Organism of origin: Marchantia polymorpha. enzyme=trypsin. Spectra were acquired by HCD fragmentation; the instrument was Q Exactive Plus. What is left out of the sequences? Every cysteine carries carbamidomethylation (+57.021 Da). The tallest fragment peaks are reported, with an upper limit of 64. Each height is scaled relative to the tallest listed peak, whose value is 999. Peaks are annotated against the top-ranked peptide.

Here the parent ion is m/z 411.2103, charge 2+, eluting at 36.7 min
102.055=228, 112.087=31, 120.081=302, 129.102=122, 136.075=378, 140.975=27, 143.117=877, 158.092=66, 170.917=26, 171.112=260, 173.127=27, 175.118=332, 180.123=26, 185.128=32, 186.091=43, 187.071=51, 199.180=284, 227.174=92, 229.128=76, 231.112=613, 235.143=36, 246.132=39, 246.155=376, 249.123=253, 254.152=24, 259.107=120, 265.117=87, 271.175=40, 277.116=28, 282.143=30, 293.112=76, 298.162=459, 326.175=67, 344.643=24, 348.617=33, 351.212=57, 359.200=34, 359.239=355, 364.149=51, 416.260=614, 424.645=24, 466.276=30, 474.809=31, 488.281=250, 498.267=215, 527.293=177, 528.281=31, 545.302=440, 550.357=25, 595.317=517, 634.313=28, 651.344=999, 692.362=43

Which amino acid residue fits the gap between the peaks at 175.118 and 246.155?
The difference is 71.037, which corresponds to alanine (A), residue mass 71.037.

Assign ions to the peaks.
- y4, 416.26
- y5, 545.30
- y2, 246.16
- y3, 359.24
- y1, 175.12
- immonium F, 120.08
- a2, 249.12
- a1, 102.06
- y5-H2O, 527.29
- b2-H2O, 259.11
- y2-NH3, 229.13
- y1-NH3, 158.09
- immonium R-NH3, 112.09
- b2, 277.12

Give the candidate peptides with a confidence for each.
EFEGIAR - very strong